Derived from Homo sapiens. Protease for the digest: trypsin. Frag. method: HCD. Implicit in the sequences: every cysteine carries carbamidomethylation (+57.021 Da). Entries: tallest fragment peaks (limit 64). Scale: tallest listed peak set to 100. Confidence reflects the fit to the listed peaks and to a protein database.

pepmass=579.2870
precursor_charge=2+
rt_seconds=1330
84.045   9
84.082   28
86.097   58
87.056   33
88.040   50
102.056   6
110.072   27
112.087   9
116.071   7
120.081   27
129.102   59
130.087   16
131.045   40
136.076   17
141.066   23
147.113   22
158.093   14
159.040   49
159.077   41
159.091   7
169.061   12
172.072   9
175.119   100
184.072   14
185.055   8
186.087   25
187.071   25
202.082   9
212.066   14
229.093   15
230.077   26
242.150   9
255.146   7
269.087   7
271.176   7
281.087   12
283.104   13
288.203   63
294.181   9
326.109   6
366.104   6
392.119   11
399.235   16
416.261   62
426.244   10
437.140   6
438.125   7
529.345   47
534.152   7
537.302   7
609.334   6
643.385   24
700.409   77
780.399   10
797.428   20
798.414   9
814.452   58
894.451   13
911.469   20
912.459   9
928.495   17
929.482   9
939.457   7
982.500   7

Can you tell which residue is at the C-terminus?
It is arginine (R).

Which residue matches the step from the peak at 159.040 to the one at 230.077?
The residue mass of alanine (A) is 71.037, which matches the gap of 71.037.

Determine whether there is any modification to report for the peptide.
Yes. What should be reported: carbamylation on the N-terminus.

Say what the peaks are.
175.119 -> y1 | 288.203 -> y2 | 416.261 -> y3 | 529.345 -> y4 | 643.385 -> y5 | 700.409 -> y6 | 814.452 -> y7 | 928.495 -> y8 | 159.040 -> b1 | 230.077 -> b2 | 158.093 -> y1-NH3 | 271.176 -> y2-NH3 | 399.235 -> y3-NH3 | 797.428 -> y7-NH3 | 911.469 -> y8-NH3 | 982.500 -> y9-NH3 | 212.066 -> b2-H2O | 326.109 -> b3-H2O | 131.045 -> a1 | 202.082 -> a2 | 172.072 -> int NG | 186.087 -> int AN | 229.093 -> int NN | 242.150 -> int LQ | 84.045 -> imm(Q-NH3) | 86.097 -> imm(L/I) | 87.056 -> imm(N) | 88.040 -> imm(D) | 112.087 -> imm(R-NH3)

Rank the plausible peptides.
1. (carb)-DANNGNLQLR - 0.99

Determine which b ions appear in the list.
b1 and b2.